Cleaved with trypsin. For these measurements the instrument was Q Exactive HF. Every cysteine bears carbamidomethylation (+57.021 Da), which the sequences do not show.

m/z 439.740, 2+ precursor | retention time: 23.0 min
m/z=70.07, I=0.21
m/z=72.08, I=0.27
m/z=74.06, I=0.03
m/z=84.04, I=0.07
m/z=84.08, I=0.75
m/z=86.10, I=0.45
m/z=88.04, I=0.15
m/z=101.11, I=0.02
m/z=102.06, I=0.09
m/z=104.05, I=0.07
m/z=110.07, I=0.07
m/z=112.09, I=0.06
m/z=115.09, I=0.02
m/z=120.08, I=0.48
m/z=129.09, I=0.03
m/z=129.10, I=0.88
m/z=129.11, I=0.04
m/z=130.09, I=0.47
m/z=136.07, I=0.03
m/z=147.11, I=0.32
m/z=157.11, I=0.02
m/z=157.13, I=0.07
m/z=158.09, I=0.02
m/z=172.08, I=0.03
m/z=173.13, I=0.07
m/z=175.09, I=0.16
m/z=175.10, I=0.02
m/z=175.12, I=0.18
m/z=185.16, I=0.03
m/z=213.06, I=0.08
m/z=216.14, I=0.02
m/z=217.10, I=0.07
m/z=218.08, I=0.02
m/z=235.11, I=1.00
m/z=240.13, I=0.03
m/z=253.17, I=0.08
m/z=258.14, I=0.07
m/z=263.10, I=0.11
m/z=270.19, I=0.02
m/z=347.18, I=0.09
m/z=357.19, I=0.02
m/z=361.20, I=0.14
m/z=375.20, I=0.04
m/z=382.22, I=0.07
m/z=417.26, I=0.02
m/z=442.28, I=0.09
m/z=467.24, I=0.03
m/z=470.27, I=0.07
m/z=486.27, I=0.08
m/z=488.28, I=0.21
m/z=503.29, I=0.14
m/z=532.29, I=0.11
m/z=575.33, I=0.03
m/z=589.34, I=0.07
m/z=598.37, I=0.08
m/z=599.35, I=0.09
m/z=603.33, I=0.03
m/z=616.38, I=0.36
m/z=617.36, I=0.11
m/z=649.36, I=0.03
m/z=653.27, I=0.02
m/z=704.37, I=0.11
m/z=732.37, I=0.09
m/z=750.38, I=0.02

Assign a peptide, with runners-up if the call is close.
1. DFLRAEK	0.99

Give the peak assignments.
{"a2": 235.11, "y1-H2O": 129.10, "immonium K-NH3": 84.08, "immonium F": 120.08, "y1-NH3": 130.09, "immonium L/I": 86.10, "y5": 616.38, "y1": 147.11, "a1": 88.04, "y4": 503.29, "b2": 263.10, "b4": 532.29, "a6": 704.37, "y5-NH3": 599.35, "immonium E": 102.06, "b6": 732.37, "y4-NH3": 486.27, "y5-H2O": 598.37, "internal LRAE": 470.27, "y2-H2O": 258.14, "immonium E-H2O": 84.04, "y6^2": 382.22, "immonium R-NH3": 112.09, "immonium R": 129.11, "b5": 603.33, "a5": 575.33, "immonium K": 101.11, "internal LR": 270.19, "internal RAE": 357.19}

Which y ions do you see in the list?
y1, y4, y5 and y6.

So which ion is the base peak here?
m/z 235.11 corresponds to a2, i.e. the first 2 residues (DF), charge 1+, minus CO.

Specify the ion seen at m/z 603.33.
Ion: b5. m/z: 603.33. Corresponds to the first 5 residues (DFLRA), charge 1+.

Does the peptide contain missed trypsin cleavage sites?
Missed sites: 1, after R4.